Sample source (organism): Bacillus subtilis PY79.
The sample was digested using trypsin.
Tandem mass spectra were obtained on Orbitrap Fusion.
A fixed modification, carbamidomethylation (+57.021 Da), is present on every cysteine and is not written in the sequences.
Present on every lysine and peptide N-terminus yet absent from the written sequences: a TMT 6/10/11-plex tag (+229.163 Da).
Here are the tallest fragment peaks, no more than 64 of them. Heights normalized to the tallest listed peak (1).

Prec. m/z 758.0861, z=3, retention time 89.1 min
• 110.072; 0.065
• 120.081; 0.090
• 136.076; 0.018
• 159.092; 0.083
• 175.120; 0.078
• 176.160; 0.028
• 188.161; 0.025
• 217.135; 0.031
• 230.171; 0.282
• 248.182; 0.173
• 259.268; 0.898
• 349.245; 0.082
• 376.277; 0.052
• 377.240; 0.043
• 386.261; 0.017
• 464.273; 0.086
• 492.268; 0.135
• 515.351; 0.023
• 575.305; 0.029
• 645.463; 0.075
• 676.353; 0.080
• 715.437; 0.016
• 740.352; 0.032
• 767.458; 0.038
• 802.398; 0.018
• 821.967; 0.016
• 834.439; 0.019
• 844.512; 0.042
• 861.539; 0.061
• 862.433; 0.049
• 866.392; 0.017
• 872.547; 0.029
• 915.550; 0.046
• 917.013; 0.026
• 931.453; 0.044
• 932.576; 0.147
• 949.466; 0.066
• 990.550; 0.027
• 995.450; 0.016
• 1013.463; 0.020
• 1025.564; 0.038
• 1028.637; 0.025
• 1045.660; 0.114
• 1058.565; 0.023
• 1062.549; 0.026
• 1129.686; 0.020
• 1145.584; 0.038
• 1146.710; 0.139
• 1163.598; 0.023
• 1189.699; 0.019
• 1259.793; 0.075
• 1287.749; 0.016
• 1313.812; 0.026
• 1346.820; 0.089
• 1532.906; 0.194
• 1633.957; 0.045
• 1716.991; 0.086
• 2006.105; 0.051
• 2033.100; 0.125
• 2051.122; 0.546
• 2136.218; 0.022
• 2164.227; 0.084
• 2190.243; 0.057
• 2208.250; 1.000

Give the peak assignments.
230.17 is cleaved tag | 1532.91 is y11 | 932.58 is y6 | 1146.71 is y8 | 492.27 is b2 | 1045.66 is y7 | 120.08 is immonium F | 1346.82 is y10 | 1716.99 is y13-CH4SO | 464.27 is a2 | 159.09 is immonium W | 349.25 is a1 | 676.35 is b4-CH4SO | 175.12 is y1 | 1259.79 is y9 | 645.46 is y3 | 949.47 is b6-CH4SO | 861.54 is y5 | 862.43 is b5-CH4SO | 915.55 is y6-NH3 | 1633.96 is y12 | 377.24 is b1 | 844.51 is y5-NH3 | 740.35 is b4 | 575.31 is b3-CH4SO | 1062.55 is b7-CH4SO | 1028.64 is y7-NH3 | 1163.60 is b8-CH4SO | 515.35 is y2-NH3 | 1129.69 is y8-NH3 | 1013.46 is b6 | 995.45 is b6-H2O

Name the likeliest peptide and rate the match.
FDM(+15.99)TWSLTLASELKR - 99%

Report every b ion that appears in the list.
b1, b2, b4 and b6.

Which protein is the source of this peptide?
Formyltetrahydrofolate deformylase (purU, O34990), residues 91 to 105.

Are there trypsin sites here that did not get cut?
1 found, after K14.

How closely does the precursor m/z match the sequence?
Theoretical m/z 758.0852; mass error +1.1 ppm.